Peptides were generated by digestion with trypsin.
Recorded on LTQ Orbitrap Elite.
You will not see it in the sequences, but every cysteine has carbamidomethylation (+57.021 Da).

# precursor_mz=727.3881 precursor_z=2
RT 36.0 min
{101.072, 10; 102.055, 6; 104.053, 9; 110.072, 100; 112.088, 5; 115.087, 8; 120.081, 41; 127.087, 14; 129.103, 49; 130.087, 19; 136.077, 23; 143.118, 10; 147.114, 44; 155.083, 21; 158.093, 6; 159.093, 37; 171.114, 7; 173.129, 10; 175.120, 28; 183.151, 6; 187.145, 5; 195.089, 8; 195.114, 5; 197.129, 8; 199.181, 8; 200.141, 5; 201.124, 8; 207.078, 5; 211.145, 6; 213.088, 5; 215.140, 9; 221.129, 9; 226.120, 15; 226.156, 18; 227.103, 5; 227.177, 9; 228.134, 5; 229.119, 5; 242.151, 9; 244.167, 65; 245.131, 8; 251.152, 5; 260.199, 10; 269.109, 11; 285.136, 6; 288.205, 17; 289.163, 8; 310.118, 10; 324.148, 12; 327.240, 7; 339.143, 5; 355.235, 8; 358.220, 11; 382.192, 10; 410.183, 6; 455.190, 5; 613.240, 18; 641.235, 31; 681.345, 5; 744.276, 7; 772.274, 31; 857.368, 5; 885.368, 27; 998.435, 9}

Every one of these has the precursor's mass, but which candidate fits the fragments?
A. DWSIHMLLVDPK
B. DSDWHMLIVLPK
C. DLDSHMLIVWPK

Choice B (DSDWHMLIVLPK).

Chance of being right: 99%
Peak annotations: {"imm. M": 104.053, "imm. H": 110.072, "y1-H2O": 129.103, "y1-NH3": 130.087, "y1": 147.114, "imm. W": 159.093, "y2-H2O": 226.156, "y2": 244.167, "internal MLI": 358.220, "internal HML": 382.192, "internal WHM": 455.190, "a5": 613.240, "b5": 641.235, "b6": 772.274, "a7": 857.368, "b7": 885.368, "b8": 998.435}